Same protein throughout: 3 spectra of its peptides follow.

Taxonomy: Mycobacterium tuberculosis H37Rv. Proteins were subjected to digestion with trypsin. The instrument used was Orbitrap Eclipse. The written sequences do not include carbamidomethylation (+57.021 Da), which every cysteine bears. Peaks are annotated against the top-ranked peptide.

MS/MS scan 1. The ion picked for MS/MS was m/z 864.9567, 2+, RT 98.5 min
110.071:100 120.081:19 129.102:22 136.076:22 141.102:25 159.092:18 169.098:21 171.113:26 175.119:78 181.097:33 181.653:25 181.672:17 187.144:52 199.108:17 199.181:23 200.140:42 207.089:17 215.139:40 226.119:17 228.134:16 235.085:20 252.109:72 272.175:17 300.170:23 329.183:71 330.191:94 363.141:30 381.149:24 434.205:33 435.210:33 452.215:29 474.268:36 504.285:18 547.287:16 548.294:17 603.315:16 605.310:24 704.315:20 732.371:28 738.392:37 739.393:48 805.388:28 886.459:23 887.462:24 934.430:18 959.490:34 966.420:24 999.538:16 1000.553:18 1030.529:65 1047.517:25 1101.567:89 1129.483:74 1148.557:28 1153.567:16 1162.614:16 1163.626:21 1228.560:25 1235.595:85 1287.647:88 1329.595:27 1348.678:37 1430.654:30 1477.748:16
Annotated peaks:
| m/z | ion |
|---|---|
| 175.119 | y1 +R |
| 732.371 | y6 |
| 959.490 | y8 +NL |
| 1030.529 | y9 +A |
| 1101.567 | y10 +A |
| 1287.647 | y11 +W |
| 215.139 | b2 +TL |
| 329.183 | b3 +N |
| 187.144 | a2 |
| 159.092 | immonium W |
Leading candidate: TLNIWAANLEANKDR
Conf.: 0.99
Another precursor seems to contribute: HNELSTLEAEMAVER/2 at m/z 864.92, with b2 252.109, b3 381.149, y4 474.268, y5 605.310, y7 805.388, y8 934.430, y9 1047.517, y10 1148.557, y11 1235.595, y12 1348.678

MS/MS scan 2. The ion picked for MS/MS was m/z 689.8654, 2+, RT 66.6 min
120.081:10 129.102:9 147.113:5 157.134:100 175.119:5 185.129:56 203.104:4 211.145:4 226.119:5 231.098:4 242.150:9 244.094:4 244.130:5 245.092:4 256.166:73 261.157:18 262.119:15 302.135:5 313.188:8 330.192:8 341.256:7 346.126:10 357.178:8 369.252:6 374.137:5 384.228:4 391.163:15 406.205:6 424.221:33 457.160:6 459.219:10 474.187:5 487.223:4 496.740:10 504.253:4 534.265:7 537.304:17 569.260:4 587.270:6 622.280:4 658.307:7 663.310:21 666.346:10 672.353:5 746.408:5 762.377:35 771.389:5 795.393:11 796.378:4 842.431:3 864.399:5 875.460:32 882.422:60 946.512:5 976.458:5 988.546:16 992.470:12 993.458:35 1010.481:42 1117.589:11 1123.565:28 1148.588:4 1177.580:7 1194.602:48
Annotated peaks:
| m/z | ion |
|---|---|
| 147.113 | y1 +K |
| 261.157 | y2 +N |
| 424.221 | y3 +Y |
| 537.304 | y4 +I |
| 666.346 | y5 +E |
| 795.393 | y6 +E |
| 882.422 | y7 +S |
| 1010.481 | y8 +Q |
| 1123.565 | y9 +L |
| 1194.602 | y10 +A |
| 185.129 | b2 +AI |
| 256.166 | b3 +A |
| 369.252 | b4 +L |
| 842.431 | b8 |
| 129.102 | y1-H2O |
| 244.130 | y2-NH3 |
| 992.470 | y8-H2O |
| 993.458 | y8-NH3 |
| 496.740 | y8-H2O²⁺ |
| 1177.580 | y10-NH3 |
| 157.134 | a2 |
| 341.256 | a4 |
| 242.150 | internal LQ |
| 313.188 | internal ALQ |
| 346.126 | internal SEE |
| 474.187 | internal QSEE |
Leading candidate: AIALQSEEIYNK
Conf.: 0.99
Another precursor seems to contribute: FNELLVEQGSSR/2 at m/z 689.85, with y1 175.119, b2 262.119, b3 391.163, y4 406.205, y5 534.265, y6 663.310, y7 762.377, y8 875.460, y9 988.546, y10 1117.589

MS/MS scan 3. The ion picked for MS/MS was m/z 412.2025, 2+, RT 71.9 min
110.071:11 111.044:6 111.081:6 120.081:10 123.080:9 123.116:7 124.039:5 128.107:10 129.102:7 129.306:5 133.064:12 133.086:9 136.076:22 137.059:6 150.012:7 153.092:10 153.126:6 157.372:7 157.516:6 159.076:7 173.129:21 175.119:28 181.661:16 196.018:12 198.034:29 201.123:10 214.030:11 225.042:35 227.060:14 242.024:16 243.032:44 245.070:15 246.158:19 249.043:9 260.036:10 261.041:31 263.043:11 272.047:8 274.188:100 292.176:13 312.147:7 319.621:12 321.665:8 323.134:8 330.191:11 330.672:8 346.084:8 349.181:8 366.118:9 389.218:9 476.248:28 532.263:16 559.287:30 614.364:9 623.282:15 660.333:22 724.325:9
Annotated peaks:
| m/z | ion |
|---|---|
| 175.119 | y1 +R |
| 274.188 | y2 +V |
| 389.218 | y3 +D |
| 476.248 | y4 +S |
| 623.282 | y5 +M[Oxidation] |
| 312.147 | y5²⁺ |
| 724.325 | y6 +T |
| 201.123 | b2 +VT |
| 559.287 | y5-CH4SO |
| 660.333 | y6-CH4SO |
| 173.129 | a2 |
Leading candidate: VTM[Oxidation]SDVR
Conf.: 0.99

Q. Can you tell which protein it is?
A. S-adenosylmethionine-dependent methyltransferase UmaA (umaA, Q6MX39).

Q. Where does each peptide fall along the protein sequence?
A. VTMSDVR (183-189), TLNIWAANLEANKDR (234-248), AIALQSEEIYNK (249-260).

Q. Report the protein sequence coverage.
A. 12% of the protein: 34 of 286 residues.